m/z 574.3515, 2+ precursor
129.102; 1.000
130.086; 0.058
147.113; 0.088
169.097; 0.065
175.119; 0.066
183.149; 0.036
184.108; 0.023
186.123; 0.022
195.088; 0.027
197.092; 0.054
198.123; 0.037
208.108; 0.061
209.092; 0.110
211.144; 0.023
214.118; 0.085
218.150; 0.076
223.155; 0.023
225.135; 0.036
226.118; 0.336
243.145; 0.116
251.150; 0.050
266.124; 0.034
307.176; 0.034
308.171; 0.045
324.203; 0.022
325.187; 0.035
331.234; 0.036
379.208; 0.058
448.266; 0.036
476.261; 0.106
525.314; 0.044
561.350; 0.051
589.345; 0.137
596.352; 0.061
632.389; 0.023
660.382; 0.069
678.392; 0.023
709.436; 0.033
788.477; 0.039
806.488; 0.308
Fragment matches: 129.102 = y1-H2O; 130.086 = y1-NH3; 147.113 = y1; 186.123 = a2; 197.092 = b2-NH3; 214.118 = b2; 218.150 = y2; 266.124 = internal-AGH; 308.171 = internal-GHL; 324.203 = b3-H2O; 325.187 = b3-NH3; 331.234 = y3; 379.208 = internal-LAGH; 476.261 = internal-PLAGH; 525.314 = y5; 589.345 = internal-PLAGHL; 596.352 = y6; 709.436 = y7; 806.488 = y8
Possible sequences:
1) VNKPLAGHLAK 99%
Calculated mass: 1146.6873 Da
Precursor error: +1.0 ppm
Share of listed intensity explained: 64%
Bonds covered: 8 of 10
Protein: Large ribosomal subunit protein uL3 (rplC, A0A5S4EL22)
Measured neutral mass: 1146.688 Da
Order not shown by the fragments: V1-N2, G7-H8

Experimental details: Long-term metaproteomics, resolved with metagenomes, was combined with ex situ kinetic tests to study the ecophysiology of a nitrous oxide (N2O)-emitting wastewater treatment plant community across seasons. The aim was to find the environmental and operational triggers of nitrification imbalance that lead to N2O emissions. Runs are activated sludge biomass samples collected over time. The sample: organism: wastewater treatment plant microbial community; extract: total protein, tryptic peptides. The enzyme used for digestion was trypsin. Instrument = Q Exactive Plus; fragmentation = HCD.